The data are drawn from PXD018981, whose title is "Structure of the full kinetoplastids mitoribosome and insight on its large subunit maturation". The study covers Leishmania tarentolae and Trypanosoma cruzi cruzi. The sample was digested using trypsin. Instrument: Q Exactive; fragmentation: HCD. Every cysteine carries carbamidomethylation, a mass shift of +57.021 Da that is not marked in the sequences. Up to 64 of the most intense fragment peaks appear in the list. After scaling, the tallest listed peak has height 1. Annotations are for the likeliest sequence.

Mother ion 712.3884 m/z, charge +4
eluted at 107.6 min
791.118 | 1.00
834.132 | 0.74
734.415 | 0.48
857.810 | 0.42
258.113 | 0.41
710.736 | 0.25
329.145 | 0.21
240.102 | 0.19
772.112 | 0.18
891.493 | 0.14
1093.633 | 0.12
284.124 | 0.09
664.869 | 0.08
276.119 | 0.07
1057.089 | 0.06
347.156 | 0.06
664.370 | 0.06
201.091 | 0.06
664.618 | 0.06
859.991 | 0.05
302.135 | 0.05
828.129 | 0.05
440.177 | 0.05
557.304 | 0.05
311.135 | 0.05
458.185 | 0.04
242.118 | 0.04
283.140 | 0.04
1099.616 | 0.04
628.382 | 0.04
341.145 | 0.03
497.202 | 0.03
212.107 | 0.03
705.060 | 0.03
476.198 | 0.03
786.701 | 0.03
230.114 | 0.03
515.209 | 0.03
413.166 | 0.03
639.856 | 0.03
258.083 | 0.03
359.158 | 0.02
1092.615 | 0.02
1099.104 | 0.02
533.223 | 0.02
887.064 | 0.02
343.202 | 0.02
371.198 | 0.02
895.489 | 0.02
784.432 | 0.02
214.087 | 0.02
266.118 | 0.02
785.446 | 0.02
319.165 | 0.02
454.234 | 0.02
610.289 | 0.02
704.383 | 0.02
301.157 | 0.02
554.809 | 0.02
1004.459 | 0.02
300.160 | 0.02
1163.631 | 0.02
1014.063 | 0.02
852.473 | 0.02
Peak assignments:
  557.304 y5
  784.432 y7 +NL
  1093.633 y10 +PLV
  859.991 y15++
  710.736 y19+++
  734.415 y20+++ +A
  772.112 y21+++ +I
  791.118 y22+++ +G
  834.132 y23+++ +E
  857.810 y24+++ +A
  276.119 b3 +SST
  347.156 b4 +A
  476.198 b5 +E
  533.223 b6 +G
  1057.089 y19-NH3++
  1092.615 y20-NH3++
  329.145 b4-H2O
  458.185 b5-H2O
  515.209 b6-H2O
  284.124 TAE-H2O internal
  302.135 TAE internal
  359.158 TAEG internal
Top candidate: SSTAEGIAPSARPFPQRPLVNLPGVER
ID confidence: strong
Modified residues: none; Formula: C125H204N38O38; Bonds covered: 10 of 26; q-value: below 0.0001; From protein: Ribosomal protein S8 (LtaPh_1808100, A0A640KDX6); Residues: 93-119; Order not fixed by the main ion series: S1-T3, P9-R12, P13-R17, P18-V20, N21-L22, P23-R27